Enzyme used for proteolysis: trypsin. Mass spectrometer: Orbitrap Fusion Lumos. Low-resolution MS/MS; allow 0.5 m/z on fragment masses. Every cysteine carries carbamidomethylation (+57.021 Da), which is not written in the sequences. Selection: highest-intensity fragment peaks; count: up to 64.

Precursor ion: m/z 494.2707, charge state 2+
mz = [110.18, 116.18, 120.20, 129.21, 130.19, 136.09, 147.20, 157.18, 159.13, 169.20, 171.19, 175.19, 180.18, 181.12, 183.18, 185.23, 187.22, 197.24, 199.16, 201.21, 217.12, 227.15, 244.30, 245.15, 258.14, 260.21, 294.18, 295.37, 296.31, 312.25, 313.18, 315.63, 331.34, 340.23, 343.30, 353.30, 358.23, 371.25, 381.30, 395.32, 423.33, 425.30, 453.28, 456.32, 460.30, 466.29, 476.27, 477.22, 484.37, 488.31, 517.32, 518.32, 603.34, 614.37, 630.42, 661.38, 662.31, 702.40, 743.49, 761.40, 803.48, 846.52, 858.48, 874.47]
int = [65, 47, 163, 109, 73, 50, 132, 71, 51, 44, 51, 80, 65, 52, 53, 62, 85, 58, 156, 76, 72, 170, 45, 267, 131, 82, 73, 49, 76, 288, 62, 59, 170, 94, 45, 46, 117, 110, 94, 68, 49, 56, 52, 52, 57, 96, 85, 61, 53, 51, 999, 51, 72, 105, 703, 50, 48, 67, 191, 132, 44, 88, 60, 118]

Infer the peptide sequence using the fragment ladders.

Neutral precursor mass: 986.527 Da, from m/z 494.2707 at charge 2+.

Reading from the C-terminal end, the y series starts at water plus a proton (19.018):
y1 147.20: +128.18 = K/Q
y2 260.21: +113.01 = L/I
y3 331.34: +71.13 = A
y4 460.30: +128.96 = E
y5 517.32: +57.02 = G
y6 630.42: +113.10 = L/I
y7 743.49: +113.07 = L/I
y8 858.48: +114.99 = D
What is left from the last y ion to MH+: 129.05 = E

The b series is read from the N-terminus and starts from a proton (1.007):
b2 245.15: +244.14 = a gap consistent with D + E, or F + P, or L/I + M, or M(+15.99) + P
b3 358.23: +113.08 = L/I

We match the spectrum to EDILGEALK, calculated mass 986.528 Da. Caveat: nothing in these steps tells L from I or K from Q.

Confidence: 99%
Peak assignments: y5 at 517.32, y6 at 630.42, b2 at 245.15, y7 at 743.49, b2-H2O at 227.15, y3 at 331.34, y1 at 147.20, b3 at 358.23, y1-H2O at 129.21, b3-H2O at 340.23, y2 at 260.21, a2 at 217.12, y8 at 858.48, y4 at 460.30, b4-H2O at 453.28, y5 isotope at 518.32